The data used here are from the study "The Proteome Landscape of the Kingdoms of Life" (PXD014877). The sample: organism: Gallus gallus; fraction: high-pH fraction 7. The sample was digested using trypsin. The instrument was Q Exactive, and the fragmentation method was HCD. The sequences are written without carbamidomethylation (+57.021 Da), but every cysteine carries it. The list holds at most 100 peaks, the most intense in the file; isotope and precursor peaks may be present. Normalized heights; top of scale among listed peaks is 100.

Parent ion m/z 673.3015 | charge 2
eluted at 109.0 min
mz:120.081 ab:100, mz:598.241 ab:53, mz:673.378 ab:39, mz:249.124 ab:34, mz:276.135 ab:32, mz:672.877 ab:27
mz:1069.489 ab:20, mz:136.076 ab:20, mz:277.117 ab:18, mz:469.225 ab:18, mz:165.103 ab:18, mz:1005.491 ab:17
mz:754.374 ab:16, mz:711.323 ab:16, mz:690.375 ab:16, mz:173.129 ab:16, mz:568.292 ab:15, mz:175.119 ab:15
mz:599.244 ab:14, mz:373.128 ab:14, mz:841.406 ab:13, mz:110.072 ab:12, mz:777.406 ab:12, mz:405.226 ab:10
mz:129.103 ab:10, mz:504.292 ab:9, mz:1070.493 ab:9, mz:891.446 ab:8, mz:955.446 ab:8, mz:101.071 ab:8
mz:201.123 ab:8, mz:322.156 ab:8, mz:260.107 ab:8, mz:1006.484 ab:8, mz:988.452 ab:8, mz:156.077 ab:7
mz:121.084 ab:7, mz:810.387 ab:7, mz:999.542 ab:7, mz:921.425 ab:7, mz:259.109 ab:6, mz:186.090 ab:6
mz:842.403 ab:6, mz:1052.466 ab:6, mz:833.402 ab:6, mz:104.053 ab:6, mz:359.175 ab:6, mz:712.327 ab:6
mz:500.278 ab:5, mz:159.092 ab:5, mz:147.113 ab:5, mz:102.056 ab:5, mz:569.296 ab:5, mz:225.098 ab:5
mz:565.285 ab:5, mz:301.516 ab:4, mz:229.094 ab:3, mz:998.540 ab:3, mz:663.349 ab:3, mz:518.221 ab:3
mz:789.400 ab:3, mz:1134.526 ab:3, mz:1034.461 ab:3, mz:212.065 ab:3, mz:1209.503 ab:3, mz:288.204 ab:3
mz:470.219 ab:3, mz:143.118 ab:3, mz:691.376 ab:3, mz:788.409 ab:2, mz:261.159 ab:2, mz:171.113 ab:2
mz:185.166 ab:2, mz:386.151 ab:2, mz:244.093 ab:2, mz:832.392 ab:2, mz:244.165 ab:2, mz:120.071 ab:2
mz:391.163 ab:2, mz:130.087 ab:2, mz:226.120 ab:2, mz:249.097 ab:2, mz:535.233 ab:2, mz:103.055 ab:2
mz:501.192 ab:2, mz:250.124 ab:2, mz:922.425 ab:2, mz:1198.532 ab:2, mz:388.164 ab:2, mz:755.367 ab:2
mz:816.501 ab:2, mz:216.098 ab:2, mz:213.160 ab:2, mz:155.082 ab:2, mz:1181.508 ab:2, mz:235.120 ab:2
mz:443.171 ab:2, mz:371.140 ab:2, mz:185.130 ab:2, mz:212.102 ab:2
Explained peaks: 175.119 = y1 +R; 322.156 = y2 +M[Oxidation]; 469.225 = y3 +F; 568.292 = y4 +V; 754.374 = y5 +W; 841.406 = y6 +S; 955.446 = y7 +N; 1069.489 = y8 +N; 1198.532 = y9 +E; 277.117 = b2 +FE; 391.163 = b3 +N; 405.226 = y3-CH4SO; 504.292 = y4-CH4SO; 690.375 = y5-CH4SO; 777.406 = y6-CH4SO; 891.446 = y7-CH4SO; 1005.491 = y8-CH4SO; 1052.466 = y8-NH3; 1181.508 = y9-NH3; 259.109 = b2-H2O; 249.124 = a2; 388.164 = NSW internal; 102.056 = imm. E; 104.053 = imm. M; 120.081 = imm. F; 159.092 = imm. W; 121.084 = imm. F isotope; 250.124 = a2 isotope; 569.296 = y4 isotope; 691.376 = y5-CH4SO isotope; 842.403 = y6 isotope; 1070.493 = y8 isotope
First choice: FENNSWVFM[Oxidation]R
How sure: 99%
Modified residues: oxidation on M9
Chemical formula: C61H84N16O17S
Calculated mass: 1344.5921 Da
Matched intensity: 46%
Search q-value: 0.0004